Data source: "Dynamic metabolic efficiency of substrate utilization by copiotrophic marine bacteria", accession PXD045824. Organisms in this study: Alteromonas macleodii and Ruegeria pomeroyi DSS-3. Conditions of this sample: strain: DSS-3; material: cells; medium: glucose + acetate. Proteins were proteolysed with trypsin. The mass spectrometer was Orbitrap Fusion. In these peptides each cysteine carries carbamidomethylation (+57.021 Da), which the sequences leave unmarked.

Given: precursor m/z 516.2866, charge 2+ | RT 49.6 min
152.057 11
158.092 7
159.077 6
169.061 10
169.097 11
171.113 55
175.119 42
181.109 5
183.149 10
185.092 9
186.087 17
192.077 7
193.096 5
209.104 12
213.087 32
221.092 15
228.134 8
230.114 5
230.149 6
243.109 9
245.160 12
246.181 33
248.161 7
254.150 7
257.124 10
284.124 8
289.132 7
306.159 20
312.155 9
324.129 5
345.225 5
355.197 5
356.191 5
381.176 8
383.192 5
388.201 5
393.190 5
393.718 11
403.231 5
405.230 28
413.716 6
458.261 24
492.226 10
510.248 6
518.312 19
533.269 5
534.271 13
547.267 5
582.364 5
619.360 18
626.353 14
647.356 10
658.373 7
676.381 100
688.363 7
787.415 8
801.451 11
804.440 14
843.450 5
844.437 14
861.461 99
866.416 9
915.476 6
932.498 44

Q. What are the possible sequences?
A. VAGQGTIVMR
Est. probability: 0.99
Other possibilities: n/a

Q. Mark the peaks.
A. 158.092 (y1-NH3), 159.077 (int. GT), 171.113 (b2), 175.119 (y1), 186.087 (int. GQ), 228.134 (b3), 243.109 (int. GQG), 257.124 (int. AGQ), 289.132 (y2-NH3), 306.159 (y2), 356.191 (b4), 388.201 (y3-NH3), 393.718 (y7-H2O 2+), 405.230 (y3), 518.312 (y4), 619.360 (y5), 658.373 (y6-H2O), 676.381 (y6), 787.415 (y7-NH3), 804.440 (y7), 843.450 (y8-H2O), 844.437 (y8-NH3), 861.461 (y8), 915.476 (y9-NH3), 932.498 (y9)